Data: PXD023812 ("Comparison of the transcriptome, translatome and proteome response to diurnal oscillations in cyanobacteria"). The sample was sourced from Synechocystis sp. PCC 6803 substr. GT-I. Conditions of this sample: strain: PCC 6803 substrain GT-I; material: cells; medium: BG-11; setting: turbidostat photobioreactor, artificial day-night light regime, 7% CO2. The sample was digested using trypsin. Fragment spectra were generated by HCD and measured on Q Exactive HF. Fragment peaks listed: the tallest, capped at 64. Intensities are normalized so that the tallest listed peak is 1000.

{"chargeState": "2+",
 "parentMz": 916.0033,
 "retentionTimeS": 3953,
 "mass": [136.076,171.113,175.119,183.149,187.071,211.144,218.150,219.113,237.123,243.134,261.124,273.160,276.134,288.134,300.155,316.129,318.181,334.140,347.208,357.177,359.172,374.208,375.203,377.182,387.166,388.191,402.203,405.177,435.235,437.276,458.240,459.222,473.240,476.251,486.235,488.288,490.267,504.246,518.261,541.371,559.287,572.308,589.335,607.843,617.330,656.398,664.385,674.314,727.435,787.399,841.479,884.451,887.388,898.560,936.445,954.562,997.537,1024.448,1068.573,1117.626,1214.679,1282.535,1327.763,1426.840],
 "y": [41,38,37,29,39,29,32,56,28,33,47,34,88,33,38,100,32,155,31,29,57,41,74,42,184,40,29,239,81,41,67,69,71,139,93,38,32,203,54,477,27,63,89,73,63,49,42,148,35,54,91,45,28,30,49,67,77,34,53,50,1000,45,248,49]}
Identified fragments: 218.150 is y2 +AK, 541.371 is y5 +PLL, 656.398 is y6 +D, 727.435 is y7 +A, 841.479 is y8 +N, 954.562 is y9 +I, 1117.626 is y10 +Y, 1214.679 is y11 +P, 607.843 is y11²⁺, 1327.763 is y12 +L, 664.385 is y12²⁺, 1426.840 is y13 +V, 187.071 is b2 +EG, 334.140 is b3 +F, 405.177 is b4 +A, 504.246 is b5 +V, 617.330 is b6 +L, 316.129 is b3-H2O, 387.166 is b4-H2O, 486.235 is b5-H2O, 377.182 is a4, 476.251 is a5, 589.335 is a6, 171.113 is int(AV), 183.149 is int(LP-CO), 211.144 is int(LP), 219.113 is int(FA), 261.124 is int(PY), 276.134 is int(GFA), 318.181 is int(FAV), 374.208 is int(LPY), 375.203 is int(GFAV), 559.287 is int(PYINA), 674.314 is int(PYINAD), 136.076 is imm(Y)
First choice: EGFAVLPYINADPLLAK, confident
Modifications: none | Error: -0.4 ppm | Matched intensity: 76% | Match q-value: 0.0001 | From protein: Bifunctional protein ThiO/ThiG (thiO/thiG, Q55710) | Protein positions: 525-541 | Measured neutral mass: 1829.992 Da